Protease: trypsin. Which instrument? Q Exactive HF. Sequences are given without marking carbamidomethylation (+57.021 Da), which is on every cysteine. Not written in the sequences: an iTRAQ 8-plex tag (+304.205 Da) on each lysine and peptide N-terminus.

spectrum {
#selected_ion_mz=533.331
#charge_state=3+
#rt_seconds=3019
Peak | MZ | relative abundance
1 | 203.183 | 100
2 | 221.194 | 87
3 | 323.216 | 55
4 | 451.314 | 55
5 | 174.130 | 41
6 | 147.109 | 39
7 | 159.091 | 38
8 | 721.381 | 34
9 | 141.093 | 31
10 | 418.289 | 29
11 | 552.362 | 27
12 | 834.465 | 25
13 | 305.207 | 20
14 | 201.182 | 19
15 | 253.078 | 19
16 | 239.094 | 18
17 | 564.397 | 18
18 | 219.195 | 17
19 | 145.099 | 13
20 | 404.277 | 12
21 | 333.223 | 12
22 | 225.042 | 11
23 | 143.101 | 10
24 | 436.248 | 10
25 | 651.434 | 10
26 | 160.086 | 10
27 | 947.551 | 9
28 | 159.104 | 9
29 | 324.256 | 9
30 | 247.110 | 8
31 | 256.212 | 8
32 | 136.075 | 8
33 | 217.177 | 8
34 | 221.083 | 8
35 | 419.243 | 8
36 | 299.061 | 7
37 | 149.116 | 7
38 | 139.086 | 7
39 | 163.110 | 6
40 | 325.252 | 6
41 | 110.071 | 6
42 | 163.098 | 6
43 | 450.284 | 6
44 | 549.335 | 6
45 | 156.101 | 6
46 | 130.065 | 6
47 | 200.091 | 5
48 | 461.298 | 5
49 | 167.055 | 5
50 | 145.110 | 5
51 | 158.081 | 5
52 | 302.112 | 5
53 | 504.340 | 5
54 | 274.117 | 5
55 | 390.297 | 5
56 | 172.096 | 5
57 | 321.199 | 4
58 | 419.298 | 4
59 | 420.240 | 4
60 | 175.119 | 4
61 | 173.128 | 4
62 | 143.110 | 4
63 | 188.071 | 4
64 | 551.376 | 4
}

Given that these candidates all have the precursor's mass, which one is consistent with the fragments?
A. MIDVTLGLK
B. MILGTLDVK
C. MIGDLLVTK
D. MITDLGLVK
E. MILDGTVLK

C, sequence MIGDLLVTK. The matched b and y ions number 5 for A, 3 for B, 8 for C, 3 for D and 5 for E.

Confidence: 0.99
Fragment ions: b1 (436.248), y1 (451.314), b2 (549.335), y2 (552.362), y3 (651.434), b4 (721.381), b5 (834.465), b6 (947.551)